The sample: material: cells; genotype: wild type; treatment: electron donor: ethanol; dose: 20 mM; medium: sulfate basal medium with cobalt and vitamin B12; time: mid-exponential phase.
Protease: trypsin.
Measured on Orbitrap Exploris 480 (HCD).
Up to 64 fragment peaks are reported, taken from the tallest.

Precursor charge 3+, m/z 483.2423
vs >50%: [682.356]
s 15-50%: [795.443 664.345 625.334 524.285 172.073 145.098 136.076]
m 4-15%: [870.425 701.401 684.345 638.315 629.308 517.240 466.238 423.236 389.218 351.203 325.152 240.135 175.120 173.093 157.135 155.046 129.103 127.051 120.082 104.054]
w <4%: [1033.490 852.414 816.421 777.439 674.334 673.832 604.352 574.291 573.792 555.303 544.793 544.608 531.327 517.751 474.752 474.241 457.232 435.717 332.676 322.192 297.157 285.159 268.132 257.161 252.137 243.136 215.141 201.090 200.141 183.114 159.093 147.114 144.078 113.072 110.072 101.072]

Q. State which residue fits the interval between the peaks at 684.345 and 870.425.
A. The step is 186.080; tryptophan (W) has residue mass 186.079 and matches it.

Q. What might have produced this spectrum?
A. TAELYWEDRHK
Confidence: 99%

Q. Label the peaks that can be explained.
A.
- immonium H, 110.072
- y1-H2O, 129.103
- immonium Y, 136.076
- a2, 145.098
- y1, 147.114
- immonium W, 159.093
- b2, 173.093
- y6^2, 435.717
- y4, 555.303
- y8^2, 573.792
- y8^2 iso1, 574.291
- y9-H2O^2, 629.308
- y9^2, 638.315
- y10^2, 673.832
- y10^2 iso1, 674.334
- y5, 684.345
- y6-H2O, 852.414
- y6, 870.425
- y7, 1033.490

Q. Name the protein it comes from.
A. FAD-binding oxidoreductase (C3Y92_05360, A0A4P6HLB4, Solidesulfovibrio carbinolicus), residues 466 to 476.

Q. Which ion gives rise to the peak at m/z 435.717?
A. Identity of m/z 435.717: y6^2 - the last 6 residues (WEDRHK), charge 2+.

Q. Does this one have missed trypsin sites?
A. 1, C-terminal to R9.

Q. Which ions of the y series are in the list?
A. y1, y4, y5, y6, y7, y8, y9 and y10.